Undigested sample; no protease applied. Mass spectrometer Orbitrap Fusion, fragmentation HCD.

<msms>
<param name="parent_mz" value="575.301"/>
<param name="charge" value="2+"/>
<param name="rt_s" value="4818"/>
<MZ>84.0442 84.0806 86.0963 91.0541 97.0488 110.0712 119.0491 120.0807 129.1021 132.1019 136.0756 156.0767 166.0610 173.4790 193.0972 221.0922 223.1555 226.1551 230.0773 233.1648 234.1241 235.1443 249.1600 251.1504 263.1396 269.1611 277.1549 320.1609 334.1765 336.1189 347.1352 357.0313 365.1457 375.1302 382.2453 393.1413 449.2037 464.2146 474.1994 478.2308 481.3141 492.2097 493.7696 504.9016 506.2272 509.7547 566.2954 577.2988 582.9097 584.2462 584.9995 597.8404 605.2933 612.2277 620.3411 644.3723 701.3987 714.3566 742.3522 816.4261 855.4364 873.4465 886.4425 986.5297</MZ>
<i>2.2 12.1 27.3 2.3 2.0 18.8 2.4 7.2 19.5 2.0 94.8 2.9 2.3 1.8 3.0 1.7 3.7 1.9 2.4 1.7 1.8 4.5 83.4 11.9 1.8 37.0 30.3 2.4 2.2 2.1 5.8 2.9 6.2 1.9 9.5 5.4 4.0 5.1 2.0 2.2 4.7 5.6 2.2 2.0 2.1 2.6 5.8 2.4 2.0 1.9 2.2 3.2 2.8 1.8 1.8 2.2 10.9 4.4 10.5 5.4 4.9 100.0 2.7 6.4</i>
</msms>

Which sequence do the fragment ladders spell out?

Precursor neutral mass is 1148.587 Da (m/z 575.301, charge state 2+).

y series from the C-terminal end, starting value H2O + H+ (19.018):
y1 132.1019: +113.0841 = L/I
y2 269.1611: +137.0592 = H
y3 382.2453: +113.0842 = L/I
y4 481.3141: +99.0688 = V
y5 644.3723: +163.0582 = Y
y6 701.3987: +57.0264 = G
y7 816.4261: +115.0274 = D
y8 873.4465: +57.0204 = G
y9 986.5297: +113.0832 = L/I
The last y ion falls 163.07 short of MH+, which corresponds to Y

b series, reading in from the N-terminus, initial value a proton (1.007):
b2 277.1549: +276.1476 = a gap that fits L/I + Y (order open)
b3 334.1765: +57.0216 = G
b4 449.2037: +115.0272 = D
b5 506.2272: +57.0235 = G

The peptide YIGDGYVIHL is the match, with a theoretical mass of 1148.587 Da. The steps do not tell L from I, so the letters chosen there are not shown by the ladders.

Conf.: 0.99
Ions assigned:
immonium L/I	86.10
immonium H	110.07
y1	132.10
immonium Y	136.08
int(GY-CO)	193.10
int(GY)	221.09
int(GDG)	230.08
int(YV-CO)	235.14
a2	249.16
y2-H2O	251.15
int(YV)	263.14
y2	269.16
b2	277.15
int(GYV)	320.16
b3	334.18
int(DGY)	336.12
y3	382.25
int(GDGY)	393.14
b4	449.20
a5	478.23
y4	481.31
y9²⁺	493.77
b5	506.23
b9²⁺	509.75
prec-H2O²⁺	566.30
y5	644.37
y6	701.40
y7	816.43
y8-H2O	855.44
y8	873.45
y9	986.53